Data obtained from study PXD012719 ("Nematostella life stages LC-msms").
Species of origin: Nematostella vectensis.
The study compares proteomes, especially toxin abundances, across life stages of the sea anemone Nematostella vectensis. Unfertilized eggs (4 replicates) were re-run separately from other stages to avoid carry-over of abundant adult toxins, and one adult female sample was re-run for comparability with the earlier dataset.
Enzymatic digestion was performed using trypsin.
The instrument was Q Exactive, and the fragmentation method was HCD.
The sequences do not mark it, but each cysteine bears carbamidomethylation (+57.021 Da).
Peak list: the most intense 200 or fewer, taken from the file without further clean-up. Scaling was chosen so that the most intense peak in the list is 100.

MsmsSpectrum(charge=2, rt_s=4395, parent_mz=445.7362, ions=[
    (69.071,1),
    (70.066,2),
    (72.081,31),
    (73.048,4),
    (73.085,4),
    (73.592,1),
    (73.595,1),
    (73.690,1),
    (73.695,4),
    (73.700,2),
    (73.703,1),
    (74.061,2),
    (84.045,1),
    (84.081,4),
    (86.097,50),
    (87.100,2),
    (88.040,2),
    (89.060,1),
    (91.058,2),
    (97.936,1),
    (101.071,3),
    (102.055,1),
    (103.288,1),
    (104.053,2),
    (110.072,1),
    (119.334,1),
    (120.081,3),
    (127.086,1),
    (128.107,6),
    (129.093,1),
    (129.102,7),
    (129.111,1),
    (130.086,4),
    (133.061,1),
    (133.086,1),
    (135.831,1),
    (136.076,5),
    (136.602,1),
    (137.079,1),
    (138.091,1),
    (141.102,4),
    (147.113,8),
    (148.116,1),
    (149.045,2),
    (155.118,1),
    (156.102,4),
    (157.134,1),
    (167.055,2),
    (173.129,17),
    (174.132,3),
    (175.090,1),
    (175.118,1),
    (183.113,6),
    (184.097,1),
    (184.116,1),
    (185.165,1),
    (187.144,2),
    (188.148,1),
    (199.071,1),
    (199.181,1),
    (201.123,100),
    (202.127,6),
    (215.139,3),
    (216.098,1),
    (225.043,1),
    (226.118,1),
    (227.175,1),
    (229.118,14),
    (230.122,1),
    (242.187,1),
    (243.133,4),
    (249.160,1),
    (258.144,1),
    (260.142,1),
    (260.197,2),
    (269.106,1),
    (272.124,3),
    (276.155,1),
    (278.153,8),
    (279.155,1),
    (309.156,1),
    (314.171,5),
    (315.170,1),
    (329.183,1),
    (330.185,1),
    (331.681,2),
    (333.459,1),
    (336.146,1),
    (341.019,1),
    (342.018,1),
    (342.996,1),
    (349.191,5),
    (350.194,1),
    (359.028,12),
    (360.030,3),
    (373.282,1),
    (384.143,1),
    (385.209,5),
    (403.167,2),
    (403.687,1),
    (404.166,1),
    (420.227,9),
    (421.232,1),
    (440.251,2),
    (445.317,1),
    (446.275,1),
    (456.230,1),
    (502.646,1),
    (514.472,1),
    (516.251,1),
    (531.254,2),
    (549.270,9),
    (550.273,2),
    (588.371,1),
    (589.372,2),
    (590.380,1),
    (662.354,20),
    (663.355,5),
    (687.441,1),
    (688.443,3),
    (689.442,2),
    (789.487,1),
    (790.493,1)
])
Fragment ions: y1 (147.113) | y2 (278.153) | y3 (349.191) | y4 (420.227) | y5 (549.270) | y6 (662.354) | y6++ (331.681) | b2 (229.118) | y1-H2O (129.102) | y1-NH3 (130.086) | y2-H2O (260.142) | y5-H2O (531.254) | a1 (88.040) | a2 (201.123) | II-CO internal (199.181) | IE-CO internal (215.139) | II internal (227.175) | IE internal (243.133) | EAA internal (272.124) | IEA internal (314.171) | IEAA internal (385.209) | EAAM internal (403.167) | imm. E-H2O (84.045) | imm. K-NH3 (84.081) | imm. L/I (86.097) | imm. E (102.055) | imm. M (104.053) | imm. L/I M+1 (87.100) | y1 M+1 (148.116) | a2 M+1 (202.127) | b2 M+1 (230.122) | y2 M+1 (279.155) | y3 M+1 (350.194) | EAAM internal M+1 (404.166) | y4 M+1 (421.232) | y5 M+1 (550.273) | y6 M+1 (663.355)
Leading candidate: DIIEAAMK
Confidence: almost certain, 99%
Modified residues: none | Calculated monoisotopic mass: 889.4579 Da | Mass error: -0.1 ppm | Intensity explained: 63% | Backbone bonds with an ion: 6 of 7 | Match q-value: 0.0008 | Observed mass: 889.458 Da